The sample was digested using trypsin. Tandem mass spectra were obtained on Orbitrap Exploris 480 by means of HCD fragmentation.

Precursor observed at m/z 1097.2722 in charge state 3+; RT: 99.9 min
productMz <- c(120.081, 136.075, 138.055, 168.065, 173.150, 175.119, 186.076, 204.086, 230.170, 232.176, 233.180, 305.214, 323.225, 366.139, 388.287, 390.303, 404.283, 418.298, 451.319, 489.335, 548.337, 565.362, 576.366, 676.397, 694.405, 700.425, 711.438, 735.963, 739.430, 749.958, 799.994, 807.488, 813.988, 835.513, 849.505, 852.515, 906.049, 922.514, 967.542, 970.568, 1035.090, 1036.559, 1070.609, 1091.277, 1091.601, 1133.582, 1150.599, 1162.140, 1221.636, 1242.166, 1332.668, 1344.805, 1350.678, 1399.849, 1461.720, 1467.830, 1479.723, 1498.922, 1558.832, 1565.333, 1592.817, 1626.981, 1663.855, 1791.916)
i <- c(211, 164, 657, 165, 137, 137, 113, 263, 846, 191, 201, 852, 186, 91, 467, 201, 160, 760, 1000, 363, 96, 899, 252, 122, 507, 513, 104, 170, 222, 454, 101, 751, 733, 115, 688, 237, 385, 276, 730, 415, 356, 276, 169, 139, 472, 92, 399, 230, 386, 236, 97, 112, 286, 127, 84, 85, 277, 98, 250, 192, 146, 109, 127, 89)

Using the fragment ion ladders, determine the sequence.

The precursor ion at m/z 1097.2722 carries charge 3+, so its neutral mass is 3288.795 Da.

y series | from C-terminus | start H2O + H+ (19.018):
y1 451.319: +432.301 = K(+304.21)
y2 565.362: +114.043 = N
y3 694.405: +129.043 = E
y4 807.488: +113.083 = L/I
y5 922.514: +115.026 = D
y6 1036.559: +114.045 = N
y7 1150.599: +114.040 = N
y8 1221.636: +71.037 = A
y9 1350.678: +129.042 = E
y10 1479.723: +129.045 = E
y11 1592.817: +113.094 = L/I
y12 1663.855: +71.038 = A
y13 1791.916: +128.061 = Q
From the end of the y ladder to the whole peptide (MH+): 1497.89 = an unassigned stretch

Here is the b series, read from the N-terminus and starting from a proton (1.007):
b1 418.298: +417.291 = L/I with the terminal +304.21
b2 489.335: +71.037 = A
b3 576.366: +87.031 = S
b4 739.430: +163.064 = Y
b5 852.515: +113.085 = L/I
b6 967.542: +115.027 = D
b7 1399.849: +432.307 = K(+304.21)
b8 1498.922: +99.073 = V
b9 1626.981: +128.059 = Q

So the match is [+304.2071]-LASYLDK[+304.2071]VQALEEANNDLENK[+304.2071], and its mass works out to 3288.802 Da. The ladders do not distinguish L from I.

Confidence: 99%
Annotation:
136.075  imm(Y)
305.214  whole tag
390.303  a1
418.298  b1
451.319  y1
489.335  b2
548.337  y2-NH3
565.362  y2
576.366  b3
676.397  y3-H2O
694.405  y3
700.425  b7²⁺
711.438  a4
739.430  b4
749.958  b8²⁺
807.488  y4
813.988  b9²⁺
849.505  b10²⁺
852.515  b5
906.049  b11²⁺
922.514  y5
967.542  b6
970.568  b12²⁺
1035.090  b13²⁺
1036.559  y6
1070.609  b14²⁺
1091.277  precursor-H2O³⁺
1091.601  precursor-NH3³⁺
1133.582  y7-NH3
1150.599  y7
1162.140  y15²⁺
1221.636  y8
1242.166  b17²⁺
1332.668  y9-H2O
1350.678  y9
1399.849  b7
1461.720  y10-H2O
1479.723  y10
1498.922  b8
1592.817  y11
1626.981  b9
1663.855  y12
1791.916  y13